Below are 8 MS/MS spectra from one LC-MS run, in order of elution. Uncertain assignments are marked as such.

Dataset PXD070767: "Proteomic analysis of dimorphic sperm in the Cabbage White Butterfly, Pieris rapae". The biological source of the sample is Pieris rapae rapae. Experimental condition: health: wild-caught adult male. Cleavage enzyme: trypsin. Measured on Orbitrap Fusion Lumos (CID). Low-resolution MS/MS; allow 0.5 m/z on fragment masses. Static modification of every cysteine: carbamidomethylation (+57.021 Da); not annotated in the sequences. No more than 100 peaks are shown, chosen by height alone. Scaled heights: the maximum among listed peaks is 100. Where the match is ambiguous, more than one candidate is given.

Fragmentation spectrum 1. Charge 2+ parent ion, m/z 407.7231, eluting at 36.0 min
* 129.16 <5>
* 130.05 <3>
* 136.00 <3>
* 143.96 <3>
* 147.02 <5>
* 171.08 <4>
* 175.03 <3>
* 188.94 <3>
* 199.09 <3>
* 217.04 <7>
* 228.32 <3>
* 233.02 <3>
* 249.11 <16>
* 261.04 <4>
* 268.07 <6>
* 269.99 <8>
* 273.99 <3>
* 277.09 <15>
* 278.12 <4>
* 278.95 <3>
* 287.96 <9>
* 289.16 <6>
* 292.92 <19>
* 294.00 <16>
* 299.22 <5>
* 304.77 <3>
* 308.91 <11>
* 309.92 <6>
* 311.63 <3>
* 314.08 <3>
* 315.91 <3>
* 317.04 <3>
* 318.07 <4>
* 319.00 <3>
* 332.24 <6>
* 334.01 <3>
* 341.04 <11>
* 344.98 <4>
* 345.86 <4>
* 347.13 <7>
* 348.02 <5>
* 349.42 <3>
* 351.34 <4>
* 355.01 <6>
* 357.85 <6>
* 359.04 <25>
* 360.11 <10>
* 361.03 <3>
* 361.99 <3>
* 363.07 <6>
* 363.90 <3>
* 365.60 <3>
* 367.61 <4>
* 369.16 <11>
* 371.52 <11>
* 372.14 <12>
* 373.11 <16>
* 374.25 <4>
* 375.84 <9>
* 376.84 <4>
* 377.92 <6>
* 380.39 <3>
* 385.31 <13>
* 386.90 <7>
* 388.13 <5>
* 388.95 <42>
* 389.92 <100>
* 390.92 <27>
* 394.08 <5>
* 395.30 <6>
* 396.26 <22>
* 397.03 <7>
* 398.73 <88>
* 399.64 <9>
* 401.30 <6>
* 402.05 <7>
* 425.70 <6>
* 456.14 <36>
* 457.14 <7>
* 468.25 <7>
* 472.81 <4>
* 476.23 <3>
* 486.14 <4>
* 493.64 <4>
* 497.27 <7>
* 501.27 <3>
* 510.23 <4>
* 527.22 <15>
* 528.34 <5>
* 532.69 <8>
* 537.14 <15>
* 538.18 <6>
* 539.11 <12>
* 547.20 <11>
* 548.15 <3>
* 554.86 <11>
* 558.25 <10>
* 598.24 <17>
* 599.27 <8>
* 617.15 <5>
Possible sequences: {"DTAAPLAR": "doubtful, 30%"}
Ions assigned: {"175.03": "y1", "188.94": "a2", "217.04": "b2", "269.99": "b3-H2O", "287.96": "b3", "341.04": "b4-H2O or y3-H2O", "359.04": "b4 or y3", "398.73": "parent-H2O²⁺", "456.14": "y4 or b5", "527.22": "y5", "528.34": "y5 iso1", "598.24": "y6", "599.27": "y6 iso1"}

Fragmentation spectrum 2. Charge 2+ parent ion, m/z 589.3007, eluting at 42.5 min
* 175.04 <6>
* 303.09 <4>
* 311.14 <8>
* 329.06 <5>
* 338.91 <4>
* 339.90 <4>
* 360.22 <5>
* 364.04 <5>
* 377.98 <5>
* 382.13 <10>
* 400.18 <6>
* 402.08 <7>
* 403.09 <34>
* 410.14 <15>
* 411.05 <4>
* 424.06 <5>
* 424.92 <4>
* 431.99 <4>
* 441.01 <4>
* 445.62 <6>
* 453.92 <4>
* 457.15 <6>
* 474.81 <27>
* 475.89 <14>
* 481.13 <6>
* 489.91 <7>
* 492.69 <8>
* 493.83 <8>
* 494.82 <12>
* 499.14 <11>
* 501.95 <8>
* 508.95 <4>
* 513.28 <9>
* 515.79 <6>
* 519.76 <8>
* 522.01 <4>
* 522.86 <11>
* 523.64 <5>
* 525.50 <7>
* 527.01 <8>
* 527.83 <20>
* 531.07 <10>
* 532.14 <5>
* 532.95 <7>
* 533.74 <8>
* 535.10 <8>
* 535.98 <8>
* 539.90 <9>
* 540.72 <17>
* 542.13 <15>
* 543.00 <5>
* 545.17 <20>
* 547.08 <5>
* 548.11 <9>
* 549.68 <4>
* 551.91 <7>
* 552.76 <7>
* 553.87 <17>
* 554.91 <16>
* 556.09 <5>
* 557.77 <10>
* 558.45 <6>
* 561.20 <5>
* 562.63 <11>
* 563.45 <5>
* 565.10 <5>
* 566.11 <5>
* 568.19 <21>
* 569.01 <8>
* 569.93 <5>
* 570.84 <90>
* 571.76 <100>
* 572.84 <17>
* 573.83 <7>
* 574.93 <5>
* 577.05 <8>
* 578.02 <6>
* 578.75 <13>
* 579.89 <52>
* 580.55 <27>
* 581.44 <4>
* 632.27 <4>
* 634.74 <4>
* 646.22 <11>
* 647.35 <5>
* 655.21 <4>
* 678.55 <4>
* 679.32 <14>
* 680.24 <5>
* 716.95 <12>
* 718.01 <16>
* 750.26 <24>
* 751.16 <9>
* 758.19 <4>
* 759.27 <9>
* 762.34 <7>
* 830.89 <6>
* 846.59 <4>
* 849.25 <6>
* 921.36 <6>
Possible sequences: {"EQAVANYVQR": "fairly confident, 90%"}
Ions assigned: {"175.04": "y1", "303.09": "y2", "311.14": "b3-H2O", "329.06": "b3", "400.18": "a4", "402.08": "y3", "410.14": "b4-H2O", "481.13": "b5-H2O", "499.14": "b5", "548.11": "y4-NH3", "565.10": "y4", "579.89": "parent-H2O²⁺", "679.32": "y5", "680.24": "y5 iso1", "750.26": "y6", "751.16": "y6 iso1", "758.19": "b7-H2O", "759.27": "b7-NH3"}

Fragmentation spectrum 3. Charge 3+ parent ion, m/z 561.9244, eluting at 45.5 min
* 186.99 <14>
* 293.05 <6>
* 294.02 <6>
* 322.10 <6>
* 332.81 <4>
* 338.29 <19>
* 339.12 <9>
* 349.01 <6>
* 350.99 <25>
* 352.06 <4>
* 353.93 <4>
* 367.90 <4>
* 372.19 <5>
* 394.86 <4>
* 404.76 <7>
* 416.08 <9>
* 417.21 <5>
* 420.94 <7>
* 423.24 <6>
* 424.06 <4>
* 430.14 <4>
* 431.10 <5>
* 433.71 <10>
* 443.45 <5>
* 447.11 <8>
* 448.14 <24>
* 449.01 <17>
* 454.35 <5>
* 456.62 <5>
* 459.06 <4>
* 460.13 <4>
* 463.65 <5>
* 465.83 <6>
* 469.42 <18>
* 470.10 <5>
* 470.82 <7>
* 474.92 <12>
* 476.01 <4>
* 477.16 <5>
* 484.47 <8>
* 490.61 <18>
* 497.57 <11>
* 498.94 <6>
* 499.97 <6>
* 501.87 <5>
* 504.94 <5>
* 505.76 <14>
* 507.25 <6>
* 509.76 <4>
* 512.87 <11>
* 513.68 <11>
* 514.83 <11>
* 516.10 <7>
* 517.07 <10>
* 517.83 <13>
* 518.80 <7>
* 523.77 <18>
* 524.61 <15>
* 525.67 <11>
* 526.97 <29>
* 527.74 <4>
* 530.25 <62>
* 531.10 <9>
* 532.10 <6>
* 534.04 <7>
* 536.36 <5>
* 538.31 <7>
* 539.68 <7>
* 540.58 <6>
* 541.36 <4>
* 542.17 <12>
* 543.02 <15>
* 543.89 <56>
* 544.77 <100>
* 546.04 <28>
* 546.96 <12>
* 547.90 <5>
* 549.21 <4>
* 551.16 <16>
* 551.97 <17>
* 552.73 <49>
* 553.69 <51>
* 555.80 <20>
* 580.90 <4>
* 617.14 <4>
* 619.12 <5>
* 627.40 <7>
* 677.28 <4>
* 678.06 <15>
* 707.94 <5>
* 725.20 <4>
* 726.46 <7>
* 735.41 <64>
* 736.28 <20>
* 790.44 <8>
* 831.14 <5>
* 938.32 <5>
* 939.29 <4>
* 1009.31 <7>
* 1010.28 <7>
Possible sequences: {"DVDTHYYDLDGSRK": "tentative, 60%"}
Ions assigned: {"338.29": "y6²⁺", "431.10": "b4", "448.14": "b7²⁺", "523.77": "y13³⁺", "552.73": "b9-H2O²⁺", "678.06": "y11²⁺", "735.41": "y12²⁺", "790.44": "y7", "1009.31": "b8"}

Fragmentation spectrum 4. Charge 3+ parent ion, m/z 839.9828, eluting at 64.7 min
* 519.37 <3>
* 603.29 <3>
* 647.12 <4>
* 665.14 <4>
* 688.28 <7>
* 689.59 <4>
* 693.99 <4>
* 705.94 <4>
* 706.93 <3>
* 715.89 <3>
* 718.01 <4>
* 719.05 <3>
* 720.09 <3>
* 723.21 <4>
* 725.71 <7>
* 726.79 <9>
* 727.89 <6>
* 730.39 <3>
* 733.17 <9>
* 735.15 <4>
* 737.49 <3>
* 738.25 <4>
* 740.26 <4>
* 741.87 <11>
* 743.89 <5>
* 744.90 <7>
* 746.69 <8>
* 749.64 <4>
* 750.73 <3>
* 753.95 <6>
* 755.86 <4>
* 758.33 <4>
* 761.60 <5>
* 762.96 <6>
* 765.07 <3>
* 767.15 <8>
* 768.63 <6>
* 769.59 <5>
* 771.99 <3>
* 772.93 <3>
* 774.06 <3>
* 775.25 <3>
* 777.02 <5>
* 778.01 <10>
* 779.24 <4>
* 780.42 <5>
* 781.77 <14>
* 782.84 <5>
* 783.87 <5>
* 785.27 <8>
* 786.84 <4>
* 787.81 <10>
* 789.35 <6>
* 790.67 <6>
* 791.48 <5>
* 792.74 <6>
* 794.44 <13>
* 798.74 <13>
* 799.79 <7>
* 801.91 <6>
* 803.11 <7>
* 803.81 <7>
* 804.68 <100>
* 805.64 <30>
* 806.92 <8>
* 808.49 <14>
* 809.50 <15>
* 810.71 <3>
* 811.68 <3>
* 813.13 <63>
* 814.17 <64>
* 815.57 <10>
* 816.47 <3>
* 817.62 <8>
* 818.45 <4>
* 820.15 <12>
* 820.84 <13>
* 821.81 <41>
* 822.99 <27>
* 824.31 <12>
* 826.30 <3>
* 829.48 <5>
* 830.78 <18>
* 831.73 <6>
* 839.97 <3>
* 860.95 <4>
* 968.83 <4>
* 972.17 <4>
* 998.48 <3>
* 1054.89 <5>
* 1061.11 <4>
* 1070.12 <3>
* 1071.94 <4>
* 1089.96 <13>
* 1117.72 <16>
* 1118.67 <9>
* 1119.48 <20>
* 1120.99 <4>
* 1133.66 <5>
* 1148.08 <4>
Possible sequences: none found

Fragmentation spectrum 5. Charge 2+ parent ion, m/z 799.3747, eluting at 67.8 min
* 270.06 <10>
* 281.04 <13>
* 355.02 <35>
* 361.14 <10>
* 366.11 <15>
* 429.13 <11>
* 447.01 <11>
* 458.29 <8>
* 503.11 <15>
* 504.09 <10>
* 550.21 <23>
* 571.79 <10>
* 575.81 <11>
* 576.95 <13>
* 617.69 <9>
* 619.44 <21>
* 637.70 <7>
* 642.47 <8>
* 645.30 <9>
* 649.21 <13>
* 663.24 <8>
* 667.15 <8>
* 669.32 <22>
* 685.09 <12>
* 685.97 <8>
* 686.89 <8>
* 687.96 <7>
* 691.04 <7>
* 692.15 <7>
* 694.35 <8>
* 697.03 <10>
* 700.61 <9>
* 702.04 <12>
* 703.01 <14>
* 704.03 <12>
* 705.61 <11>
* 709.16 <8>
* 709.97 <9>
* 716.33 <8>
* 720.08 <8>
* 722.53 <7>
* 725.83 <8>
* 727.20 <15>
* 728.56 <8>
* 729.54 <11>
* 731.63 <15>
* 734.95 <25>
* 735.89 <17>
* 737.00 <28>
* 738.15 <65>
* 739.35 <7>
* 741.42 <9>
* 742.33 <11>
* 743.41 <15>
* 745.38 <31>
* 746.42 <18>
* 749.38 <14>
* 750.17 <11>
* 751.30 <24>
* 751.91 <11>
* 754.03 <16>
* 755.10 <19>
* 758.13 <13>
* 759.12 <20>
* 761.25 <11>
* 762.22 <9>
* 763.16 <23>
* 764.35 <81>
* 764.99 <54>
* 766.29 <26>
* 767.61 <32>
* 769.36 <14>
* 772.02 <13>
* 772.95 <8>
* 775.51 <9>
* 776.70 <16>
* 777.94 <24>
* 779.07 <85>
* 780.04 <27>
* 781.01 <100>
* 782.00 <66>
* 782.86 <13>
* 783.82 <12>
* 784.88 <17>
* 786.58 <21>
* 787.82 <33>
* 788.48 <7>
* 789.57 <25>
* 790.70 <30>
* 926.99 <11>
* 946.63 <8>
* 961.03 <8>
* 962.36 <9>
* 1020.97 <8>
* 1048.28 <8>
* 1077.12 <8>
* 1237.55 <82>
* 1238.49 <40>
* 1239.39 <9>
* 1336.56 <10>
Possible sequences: no peptide assigned

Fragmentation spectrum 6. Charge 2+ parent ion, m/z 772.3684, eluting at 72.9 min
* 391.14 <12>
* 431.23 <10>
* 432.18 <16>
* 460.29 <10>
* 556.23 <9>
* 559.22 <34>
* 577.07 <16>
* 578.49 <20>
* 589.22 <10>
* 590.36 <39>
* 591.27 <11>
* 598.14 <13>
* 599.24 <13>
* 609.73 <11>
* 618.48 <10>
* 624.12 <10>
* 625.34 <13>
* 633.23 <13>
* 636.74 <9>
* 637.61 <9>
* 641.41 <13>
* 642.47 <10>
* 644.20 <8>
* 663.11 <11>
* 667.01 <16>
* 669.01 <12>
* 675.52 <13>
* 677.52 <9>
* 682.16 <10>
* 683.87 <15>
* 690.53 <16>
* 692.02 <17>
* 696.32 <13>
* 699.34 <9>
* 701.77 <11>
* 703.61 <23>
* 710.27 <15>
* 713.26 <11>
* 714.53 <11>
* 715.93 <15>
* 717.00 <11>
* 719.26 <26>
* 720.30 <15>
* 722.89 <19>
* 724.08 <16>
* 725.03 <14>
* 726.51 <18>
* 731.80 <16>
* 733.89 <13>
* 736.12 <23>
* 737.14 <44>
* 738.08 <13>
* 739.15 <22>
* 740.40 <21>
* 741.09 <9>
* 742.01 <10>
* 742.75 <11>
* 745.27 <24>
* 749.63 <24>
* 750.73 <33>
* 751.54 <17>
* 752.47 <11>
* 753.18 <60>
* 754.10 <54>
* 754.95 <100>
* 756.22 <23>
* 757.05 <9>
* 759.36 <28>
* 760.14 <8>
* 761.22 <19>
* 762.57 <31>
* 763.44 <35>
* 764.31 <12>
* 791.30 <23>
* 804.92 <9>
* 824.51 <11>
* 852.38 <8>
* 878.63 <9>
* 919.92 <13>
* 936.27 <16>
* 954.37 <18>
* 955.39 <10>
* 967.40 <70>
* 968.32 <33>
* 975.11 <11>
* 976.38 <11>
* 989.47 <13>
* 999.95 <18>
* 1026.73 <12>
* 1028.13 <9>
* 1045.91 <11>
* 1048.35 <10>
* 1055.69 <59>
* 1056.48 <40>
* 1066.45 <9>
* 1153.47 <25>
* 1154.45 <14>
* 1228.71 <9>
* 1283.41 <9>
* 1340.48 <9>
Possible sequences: {"DFQSVDVYGTDLGK": "confident, 98%"}
Ions assigned: {"391.14": "b3", "432.18": "y4", "559.22": "b5-H2O", "590.36": "y6", "591.27": "y6 iso1", "641.41": "y12²⁺", "753.18": "y7", "763.44": "parent-H2O²⁺", "791.30": "b7", "852.38": "y8", "954.37": "b8", "955.39": "b8 iso1", "967.40": "y9", "968.32": "y9 iso1", "1066.45": "y10", "1153.47": "y11", "1154.45": "y11 iso1", "1340.48": "b12"}

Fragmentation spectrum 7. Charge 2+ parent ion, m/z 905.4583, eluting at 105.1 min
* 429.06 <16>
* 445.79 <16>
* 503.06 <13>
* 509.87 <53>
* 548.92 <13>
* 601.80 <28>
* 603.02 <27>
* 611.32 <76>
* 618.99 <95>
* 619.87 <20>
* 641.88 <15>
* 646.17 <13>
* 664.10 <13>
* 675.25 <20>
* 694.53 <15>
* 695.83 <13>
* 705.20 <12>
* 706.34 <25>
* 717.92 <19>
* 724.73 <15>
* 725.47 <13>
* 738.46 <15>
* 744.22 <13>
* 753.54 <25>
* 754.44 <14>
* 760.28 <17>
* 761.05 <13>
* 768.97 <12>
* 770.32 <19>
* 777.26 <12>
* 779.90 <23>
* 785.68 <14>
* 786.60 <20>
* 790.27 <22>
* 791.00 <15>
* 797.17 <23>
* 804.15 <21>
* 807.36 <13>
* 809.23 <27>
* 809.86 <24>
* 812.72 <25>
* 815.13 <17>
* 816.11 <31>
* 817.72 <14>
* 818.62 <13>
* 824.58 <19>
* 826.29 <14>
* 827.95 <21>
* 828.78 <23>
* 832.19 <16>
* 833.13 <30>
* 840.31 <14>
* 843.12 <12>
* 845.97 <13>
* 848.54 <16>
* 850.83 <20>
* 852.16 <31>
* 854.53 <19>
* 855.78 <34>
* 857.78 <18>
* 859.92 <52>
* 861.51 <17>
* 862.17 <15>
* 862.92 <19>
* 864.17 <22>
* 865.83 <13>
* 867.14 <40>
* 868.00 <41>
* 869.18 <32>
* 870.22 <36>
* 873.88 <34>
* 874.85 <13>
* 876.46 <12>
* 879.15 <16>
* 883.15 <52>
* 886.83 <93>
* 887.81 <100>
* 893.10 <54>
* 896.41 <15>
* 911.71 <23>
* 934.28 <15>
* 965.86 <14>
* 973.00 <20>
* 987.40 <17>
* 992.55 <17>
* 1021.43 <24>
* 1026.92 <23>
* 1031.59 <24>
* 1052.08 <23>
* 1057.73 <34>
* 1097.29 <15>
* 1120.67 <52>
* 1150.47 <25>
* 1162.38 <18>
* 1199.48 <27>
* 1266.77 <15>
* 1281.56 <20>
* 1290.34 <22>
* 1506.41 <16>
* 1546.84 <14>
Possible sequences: none found

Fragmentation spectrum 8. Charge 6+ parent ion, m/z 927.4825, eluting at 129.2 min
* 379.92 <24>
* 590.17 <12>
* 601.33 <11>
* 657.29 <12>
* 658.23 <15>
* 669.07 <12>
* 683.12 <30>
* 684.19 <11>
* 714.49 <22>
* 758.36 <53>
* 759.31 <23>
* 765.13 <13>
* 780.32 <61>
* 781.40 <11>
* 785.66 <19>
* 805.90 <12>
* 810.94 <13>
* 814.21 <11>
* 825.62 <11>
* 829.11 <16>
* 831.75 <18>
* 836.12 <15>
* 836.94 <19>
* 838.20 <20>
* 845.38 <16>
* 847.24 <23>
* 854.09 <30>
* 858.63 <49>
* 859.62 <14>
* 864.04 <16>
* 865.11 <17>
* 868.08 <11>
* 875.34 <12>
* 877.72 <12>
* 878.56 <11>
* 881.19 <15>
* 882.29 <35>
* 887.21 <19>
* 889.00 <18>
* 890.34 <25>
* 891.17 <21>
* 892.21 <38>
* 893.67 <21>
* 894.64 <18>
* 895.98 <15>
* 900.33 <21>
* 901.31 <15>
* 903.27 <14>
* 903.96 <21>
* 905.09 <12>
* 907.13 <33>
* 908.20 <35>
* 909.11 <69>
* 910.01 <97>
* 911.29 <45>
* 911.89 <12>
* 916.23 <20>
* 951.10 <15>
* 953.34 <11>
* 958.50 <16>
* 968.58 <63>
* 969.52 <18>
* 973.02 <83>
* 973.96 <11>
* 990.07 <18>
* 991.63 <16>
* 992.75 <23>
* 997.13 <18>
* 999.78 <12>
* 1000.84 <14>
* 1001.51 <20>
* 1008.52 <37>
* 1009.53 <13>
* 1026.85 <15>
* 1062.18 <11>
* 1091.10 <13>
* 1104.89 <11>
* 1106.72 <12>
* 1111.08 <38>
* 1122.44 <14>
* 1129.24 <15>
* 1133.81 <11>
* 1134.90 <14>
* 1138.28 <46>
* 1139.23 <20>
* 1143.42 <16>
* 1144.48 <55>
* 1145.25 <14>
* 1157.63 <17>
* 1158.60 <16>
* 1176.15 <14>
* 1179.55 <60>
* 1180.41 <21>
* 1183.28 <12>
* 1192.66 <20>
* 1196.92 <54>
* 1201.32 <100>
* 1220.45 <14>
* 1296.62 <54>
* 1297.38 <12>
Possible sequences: none found